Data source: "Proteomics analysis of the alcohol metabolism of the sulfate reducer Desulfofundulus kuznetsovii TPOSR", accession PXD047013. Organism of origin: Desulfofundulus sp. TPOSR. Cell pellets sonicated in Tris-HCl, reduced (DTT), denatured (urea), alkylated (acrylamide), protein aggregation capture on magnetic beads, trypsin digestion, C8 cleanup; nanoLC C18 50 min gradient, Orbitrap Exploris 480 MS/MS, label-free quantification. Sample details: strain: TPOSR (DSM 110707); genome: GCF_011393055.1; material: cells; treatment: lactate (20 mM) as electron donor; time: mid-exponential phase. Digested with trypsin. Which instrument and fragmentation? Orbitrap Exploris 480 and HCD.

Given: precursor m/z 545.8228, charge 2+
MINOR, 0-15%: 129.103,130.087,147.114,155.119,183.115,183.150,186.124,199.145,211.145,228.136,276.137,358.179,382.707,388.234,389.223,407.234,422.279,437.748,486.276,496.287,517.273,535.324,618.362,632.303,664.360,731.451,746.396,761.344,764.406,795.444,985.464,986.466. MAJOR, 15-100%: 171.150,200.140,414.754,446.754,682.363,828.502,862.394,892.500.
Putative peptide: VVPIM(ox)KPYK, 0.99
Modifications: oxidation on M5
Elemental formula: C52H87N11O12S
Precursor mass error: +5.0 ppm
Explained intensity: 75%
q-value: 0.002
Observed mass: 1089.631 Da
Stretches of unproven order: P7-Y8
Matched peaks:
| m/z | ion |
|---|---|
| 129.103 | y1-H2O |
| 130.087 | y1-NH3 |
| 147.114 | y1 |
| 171.150 | a2 |
| 183.150 | internal PI-CO |
| 199.145 | b2 |
| 211.145 | internal PI |
| 276.137 | internal M(ox)K |
| 358.179 | internal PIM(ox) |
| 389.223 | y3-H2O |
| 407.234 | y3 |
| 414.754 | y7-CH4SO^2 |
| 446.754 | y7^2 |
| 486.276 | internal PIM(ox)K |
| 496.287 | y8^2 |
| 535.324 | y4 |
| 618.362 | y5-CH4SO |
| 682.363 | y5 |
| 731.451 | y6-CH4SO |
| 746.396 | internal PIM(ox)KPY |
| 795.444 | y6 |
| 828.502 | y7-CH4SO |
| 892.500 | y7 |
Probably mixed in: NLTEDEVNR, charge 2, m/z 545.27; its peaks: b2 228.136, y3 388.234, y4 517.273, y5 632.303, y6 761.344, y7 862.394